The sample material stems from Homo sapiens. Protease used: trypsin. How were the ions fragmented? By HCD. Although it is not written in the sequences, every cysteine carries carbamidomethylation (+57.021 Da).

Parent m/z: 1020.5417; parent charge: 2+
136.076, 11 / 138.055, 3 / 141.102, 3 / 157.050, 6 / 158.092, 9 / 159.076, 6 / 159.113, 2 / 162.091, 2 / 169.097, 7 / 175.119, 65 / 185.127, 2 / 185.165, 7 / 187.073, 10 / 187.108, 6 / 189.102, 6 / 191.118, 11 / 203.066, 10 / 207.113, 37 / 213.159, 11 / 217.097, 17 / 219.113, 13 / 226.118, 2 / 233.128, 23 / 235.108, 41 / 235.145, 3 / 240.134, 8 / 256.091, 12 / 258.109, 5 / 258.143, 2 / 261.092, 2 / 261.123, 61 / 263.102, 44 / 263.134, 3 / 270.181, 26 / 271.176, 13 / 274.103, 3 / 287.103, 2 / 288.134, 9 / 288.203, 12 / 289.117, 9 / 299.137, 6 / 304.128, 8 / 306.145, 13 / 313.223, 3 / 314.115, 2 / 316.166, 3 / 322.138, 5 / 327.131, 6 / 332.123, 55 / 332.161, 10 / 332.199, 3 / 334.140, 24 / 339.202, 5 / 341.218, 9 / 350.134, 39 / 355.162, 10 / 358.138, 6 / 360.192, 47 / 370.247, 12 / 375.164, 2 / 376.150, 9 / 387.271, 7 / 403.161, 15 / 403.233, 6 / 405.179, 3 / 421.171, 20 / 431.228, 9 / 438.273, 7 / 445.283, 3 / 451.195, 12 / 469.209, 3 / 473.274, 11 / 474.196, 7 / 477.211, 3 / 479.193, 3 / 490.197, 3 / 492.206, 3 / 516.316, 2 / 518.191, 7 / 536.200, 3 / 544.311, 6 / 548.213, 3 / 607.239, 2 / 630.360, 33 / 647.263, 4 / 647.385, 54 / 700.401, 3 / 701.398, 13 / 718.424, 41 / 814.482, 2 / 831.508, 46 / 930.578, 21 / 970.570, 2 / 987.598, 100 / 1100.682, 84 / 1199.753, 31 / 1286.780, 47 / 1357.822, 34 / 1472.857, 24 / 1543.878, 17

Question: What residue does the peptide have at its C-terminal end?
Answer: Arginine, R.

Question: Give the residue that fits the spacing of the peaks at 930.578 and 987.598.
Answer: It works out to 57.020, which fits glycine (G) (residue mass 57.021).

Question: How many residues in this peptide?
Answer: Peptide length = 19 residues.

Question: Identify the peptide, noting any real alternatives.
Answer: FDSFADASVLGVLAPYVLR (99%)

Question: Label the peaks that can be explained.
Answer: {"136.076": "immonium Y", "141.102": "internal AP-28", "158.092": "y1-17", "159.076": "internal AS", "159.113": "internal SV-28", "169.097": "internal AP", "175.119": "y1", "185.127": "internal LA", "185.165": "internal VL-28", "187.073": "internal AD", "187.108": "internal SV", "191.118": "internal FA-28", "203.066": "internal DS", "213.159": "internal VL", "219.113": "internal FA", "233.128": "internal PY-28", "235.108": "a2", "240.134": "internal ASV-18", "256.091": "internal DAS-18", "258.109": "internal ADA", "258.143": "internal ASV", "261.123": "internal PY", "263.102": "b2", "270.181": "internal VLG", "271.176": "y2-17", "274.103": "internal DAS", "288.134": "internal SFA-18", "288.203": "y2", "306.145": "internal SFA", "322.138": "a3", "332.123": "b3-18", "332.161": "internal APY", "334.140": "internal FAD", "341.218": "internal GVLA", "350.134": "b3", "360.192": "internal PYV", "370.247": "y3-17", "387.271": "y3", "405.179": "internal FADA", "421.171": "internal DSFA", "431.228": "internal APYV", "473.274": "internal PYVL", "479.193": "b4-18", "630.360": "y5-17", "647.385": "y5", "701.398": "y6-17", "718.424": "y6", "814.482": "y7-17", "831.508": "y7", "930.578": "y8", "970.570": "y9-17", "987.598": "y9", "1100.682": "y10", "1199.753": "y11", "1286.780": "y12", "1357.822": "y13", "1472.857": "y14", "1543.878": "y15"}

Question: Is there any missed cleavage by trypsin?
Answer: No missed cleavages.